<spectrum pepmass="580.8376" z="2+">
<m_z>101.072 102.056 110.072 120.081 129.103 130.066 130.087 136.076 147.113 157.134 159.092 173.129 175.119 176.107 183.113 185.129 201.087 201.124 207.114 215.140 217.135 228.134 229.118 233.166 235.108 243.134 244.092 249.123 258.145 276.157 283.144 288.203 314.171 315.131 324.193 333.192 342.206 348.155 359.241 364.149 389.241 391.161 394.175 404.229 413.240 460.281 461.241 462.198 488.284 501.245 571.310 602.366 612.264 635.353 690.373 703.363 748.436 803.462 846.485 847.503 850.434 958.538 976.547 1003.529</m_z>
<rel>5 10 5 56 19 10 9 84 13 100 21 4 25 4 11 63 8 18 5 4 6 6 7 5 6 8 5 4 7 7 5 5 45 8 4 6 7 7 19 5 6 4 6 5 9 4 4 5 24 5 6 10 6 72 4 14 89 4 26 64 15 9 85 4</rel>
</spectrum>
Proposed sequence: AIEVLFEAIR
How sure: 0.99
Theoretical neutral mass: 1159.6601 Da
Intensity explained: 65%
Bonds covered: 8 of 9
From protein: Kinesin, putative (Tb07.2F2.620, Q57VI2)
Residues whose order the peaks leave open: A1-I2
Fragment ions:
mz,ion
175.119,y1
288.203,y2
359.241,y3
488.284,y4
635.353,y5
748.436,y6
847.503,y7
976.547,y8
185.129,b2
314.171,b3
413.240,b4
958.538,y8-H2O
157.134,a2
201.087,int(EA)
201.124,int(EV-CO)
215.140,int(IE-CO)
229.118,int(EV)
243.134,int(IE)
348.155,int(FEA)
461.241,int(LFEA)
102.056,imm E
120.081,imm F

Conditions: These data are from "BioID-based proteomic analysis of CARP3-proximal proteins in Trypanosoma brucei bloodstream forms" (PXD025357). The biological source of the sample is Trypanosoma brucei. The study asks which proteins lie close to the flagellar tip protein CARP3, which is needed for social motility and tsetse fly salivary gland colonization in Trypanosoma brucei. Conditions of this sample: material: cells; time: bloodstream form. The peptides come from proteins digested with trypsin. Run on Q Exactive. Fragment m/z values are singly charged equivalents where a charge could be assigned, and as recorded otherwise.